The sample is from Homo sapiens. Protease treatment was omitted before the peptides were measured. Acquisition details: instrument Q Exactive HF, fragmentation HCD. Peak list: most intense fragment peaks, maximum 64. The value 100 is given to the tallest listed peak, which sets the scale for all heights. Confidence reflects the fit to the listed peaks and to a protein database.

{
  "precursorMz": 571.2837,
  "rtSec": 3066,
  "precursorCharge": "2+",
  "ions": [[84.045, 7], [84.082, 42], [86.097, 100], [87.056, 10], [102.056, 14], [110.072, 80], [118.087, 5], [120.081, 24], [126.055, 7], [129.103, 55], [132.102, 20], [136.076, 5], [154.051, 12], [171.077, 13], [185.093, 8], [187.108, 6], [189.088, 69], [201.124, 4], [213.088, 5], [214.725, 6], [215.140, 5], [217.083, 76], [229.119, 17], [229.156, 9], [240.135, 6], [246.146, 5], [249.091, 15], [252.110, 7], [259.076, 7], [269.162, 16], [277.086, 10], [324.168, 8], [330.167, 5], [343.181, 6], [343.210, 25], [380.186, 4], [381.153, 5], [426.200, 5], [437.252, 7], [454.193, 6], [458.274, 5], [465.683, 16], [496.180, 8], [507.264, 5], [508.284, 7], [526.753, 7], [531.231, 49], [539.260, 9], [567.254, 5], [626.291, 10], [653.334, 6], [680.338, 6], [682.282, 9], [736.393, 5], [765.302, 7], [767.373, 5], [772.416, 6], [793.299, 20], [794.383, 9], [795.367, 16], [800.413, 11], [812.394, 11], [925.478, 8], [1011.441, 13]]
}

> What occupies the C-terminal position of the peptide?
That is leucine or isoleucine (L/I).

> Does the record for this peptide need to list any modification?
Negative.

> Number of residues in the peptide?
The peptide has 10 residues.

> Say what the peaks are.
132.102 y1
246.146 y2
626.291 y5
812.394 y7
925.478 y8
217.083 b2
330.167 b3
653.334 b6
767.373 b7
229.119 y2-NH3
794.383 y7-H2O
795.367 y7-NH3
189.088 a2
187.108 internal-SV
201.124 internal-LS
252.110 internal-HN
324.168 internal-SVH
381.153 internal-HNE
437.252 internal-LSVH
84.045 E-H2O immonium
86.097 L/I immonium
87.056 N immonium
102.056 E immonium
110.072 H immonium

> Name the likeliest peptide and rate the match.
SELSVHNENL
ID confidence: very high, 99%

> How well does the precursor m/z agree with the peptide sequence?
The calculated m/z equals 571.2778; accordingly, the error equals +10.3 ppm.

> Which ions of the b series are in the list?
b2, b3, b6 and b7.

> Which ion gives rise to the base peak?
m/z 86.097 is assigned as L/I immonium, that is, the immonium ion of leucine or isoleucine.